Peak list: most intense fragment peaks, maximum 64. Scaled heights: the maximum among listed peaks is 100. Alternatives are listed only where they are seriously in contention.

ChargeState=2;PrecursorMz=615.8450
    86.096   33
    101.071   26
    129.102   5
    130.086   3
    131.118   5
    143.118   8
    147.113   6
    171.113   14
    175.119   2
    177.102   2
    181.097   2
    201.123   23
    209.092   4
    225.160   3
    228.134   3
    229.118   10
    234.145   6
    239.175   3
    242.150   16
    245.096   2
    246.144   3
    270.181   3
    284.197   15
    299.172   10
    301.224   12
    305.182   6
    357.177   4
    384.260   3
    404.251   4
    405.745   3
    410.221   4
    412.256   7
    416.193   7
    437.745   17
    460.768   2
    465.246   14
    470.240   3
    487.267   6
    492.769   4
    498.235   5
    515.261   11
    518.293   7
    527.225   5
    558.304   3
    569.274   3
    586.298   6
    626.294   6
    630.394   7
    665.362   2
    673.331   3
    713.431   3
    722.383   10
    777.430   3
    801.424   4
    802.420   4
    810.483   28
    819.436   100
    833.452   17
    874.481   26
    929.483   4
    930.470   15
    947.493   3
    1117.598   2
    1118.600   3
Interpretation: LGIQPGFNVASK
How sure: 0.99
Molecular formula: C56H91N15O16
Theoretical neutral mass: 1229.6768 Da
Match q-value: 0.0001
Organism: Prevotella intermedia
Observed mass: 1229.675 Da
Stretches of unproven order: none
Interpreted peaks:
L/I immonium	86.096
Q immonium	101.071
y1-H2O	129.102
y1-NH3	130.086
a2	143.118
y1	147.113
b2	171.113
y2	234.145
internal-IQ	242.150
b3	284.197
internal-GIQ	299.172
y3	305.182
a4	384.260
y4	404.251
y8 2+	410.221
b4	412.256
internal-PGFN	416.193
y9-H2O 2+	465.246
internal-PGFNV	515.261
y5	518.293
internal-PGFNVA	586.298
y6	665.362
y7	722.383
y8-H2O	801.424
y8	819.436
y9-H2O	929.483
y9-NH3	930.470
y9	947.493
y11	1117.598
y11 isotope	1118.600
Probable second peptide in the scan: DLQPM[+15.9949]GTLLAR [z=2] - y1 175.119, b2 229.118, b3 357.177, y6 630.394, y7 777.430, y8 874.481

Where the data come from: Organism(s): Prevotella intermedia ATCC 25611 = DSM 20706. Experimental condition: strain: ATCC 25611. Protease: trypsin. MS used: Orbitrap Fusion Lumos.